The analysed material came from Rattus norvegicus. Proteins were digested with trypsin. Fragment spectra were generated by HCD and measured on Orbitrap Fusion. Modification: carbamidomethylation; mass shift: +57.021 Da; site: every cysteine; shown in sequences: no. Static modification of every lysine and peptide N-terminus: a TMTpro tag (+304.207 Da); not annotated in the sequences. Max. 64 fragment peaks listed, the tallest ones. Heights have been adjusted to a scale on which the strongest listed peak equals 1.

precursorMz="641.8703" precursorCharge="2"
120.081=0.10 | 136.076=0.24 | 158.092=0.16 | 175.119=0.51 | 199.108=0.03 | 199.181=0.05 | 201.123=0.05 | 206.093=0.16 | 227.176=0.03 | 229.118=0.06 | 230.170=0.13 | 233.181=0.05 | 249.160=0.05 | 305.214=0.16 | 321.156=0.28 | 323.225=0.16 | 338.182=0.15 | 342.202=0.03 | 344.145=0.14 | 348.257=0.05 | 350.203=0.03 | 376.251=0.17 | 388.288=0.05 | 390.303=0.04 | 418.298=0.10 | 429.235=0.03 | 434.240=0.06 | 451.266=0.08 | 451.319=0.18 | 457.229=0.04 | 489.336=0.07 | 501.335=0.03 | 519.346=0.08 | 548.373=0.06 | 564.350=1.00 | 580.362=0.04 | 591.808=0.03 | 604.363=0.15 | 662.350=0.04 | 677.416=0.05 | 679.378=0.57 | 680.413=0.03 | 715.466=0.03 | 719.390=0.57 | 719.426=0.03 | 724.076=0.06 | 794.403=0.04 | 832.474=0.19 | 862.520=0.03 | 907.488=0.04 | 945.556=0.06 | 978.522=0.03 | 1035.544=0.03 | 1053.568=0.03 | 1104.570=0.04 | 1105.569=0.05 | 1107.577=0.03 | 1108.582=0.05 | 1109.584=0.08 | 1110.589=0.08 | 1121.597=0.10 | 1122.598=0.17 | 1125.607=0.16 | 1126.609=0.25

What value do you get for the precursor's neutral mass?
Result 1281.726 Da; calc: (m/z − 1.00728) × 2.

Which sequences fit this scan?
  ALDDIIYR (99%)

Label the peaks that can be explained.
564.350 = y4, 679.378 = y5, 719.390 = b4, 175.119 = y1, 321.156 = y2-NH3, 136.076 = immonium Y, 832.474 = b5, 376.251 = b1, 158.092 = y1-NH3, 305.214 = whole tag, 338.182 = y2, 604.363 = b3, 344.145 = int(LDD), 451.266 = y3, 489.336 = b2, 434.240 = y3-NH3, 945.556 = b6, 229.118 = int(LD), 348.257 = a1, 201.123 = int(LD-CO), 199.181 = int(II-CO), 907.488 = y7, 457.229 = int(LDDI), 794.403 = y6, 662.350 = y5-NH3, 227.176 = int(II), 342.202 = int(DII)

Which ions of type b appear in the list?
b1, b2, b3, b4, b5 and b6.

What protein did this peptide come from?
Hyccin PI4KA lipid kinase complex subunit 1 (Hycc1, A0ABK0M1U5), residues 246 to 253.